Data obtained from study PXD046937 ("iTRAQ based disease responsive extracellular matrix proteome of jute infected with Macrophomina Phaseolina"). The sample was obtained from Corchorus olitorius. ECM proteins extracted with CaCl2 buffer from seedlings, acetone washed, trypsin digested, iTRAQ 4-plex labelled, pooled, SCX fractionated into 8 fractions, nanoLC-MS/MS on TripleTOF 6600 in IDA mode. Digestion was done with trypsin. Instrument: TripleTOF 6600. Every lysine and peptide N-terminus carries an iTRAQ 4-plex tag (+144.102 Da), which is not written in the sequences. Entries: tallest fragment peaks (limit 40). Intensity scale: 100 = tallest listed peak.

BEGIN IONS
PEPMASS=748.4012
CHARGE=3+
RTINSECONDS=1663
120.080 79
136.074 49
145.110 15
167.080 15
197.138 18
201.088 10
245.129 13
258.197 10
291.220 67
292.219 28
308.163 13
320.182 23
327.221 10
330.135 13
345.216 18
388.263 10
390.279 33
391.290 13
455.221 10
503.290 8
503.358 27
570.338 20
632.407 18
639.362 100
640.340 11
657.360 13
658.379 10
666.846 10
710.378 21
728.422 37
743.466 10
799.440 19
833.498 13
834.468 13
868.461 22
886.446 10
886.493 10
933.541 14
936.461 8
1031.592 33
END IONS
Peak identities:
  291.220 y1+
  390.279 y2+
  503.358 y3+
  632.407 y4+
  933.541 y7+
  258.197 b1+
  345.216 b2+
  570.338 b4+
  657.360 b5+
  728.422 b6+
  799.440 b7+
  886.493 b8+
  743.466 y5-H2O+
  327.221 b2-H2O+
  639.362 b5-H2O+
  640.340 b5-NH3+
  710.378 b6-H2O+
  868.461 b8-H2O+
  201.088 int. AE
  330.135 int. AEE
  455.221 int. PQSAA
  120.080 imm(F)
  136.074 imm(Y)
  145.110 intact tag
  292.219 y1+ M+1
Peptide matches:
#1 LSPQSAASYNFTAEELVK (0.99)
Monoisotopic mass: 2242.1725 Da
Precursor error: +4.1 ppm
Matched intensity: 76%
Bonds covered: 12 of 17
Source protein: Transaldolase (COLO4_37215, A0A1R3G335)
Protein positions: 221-238
Protein's organism: Corchorus olitorius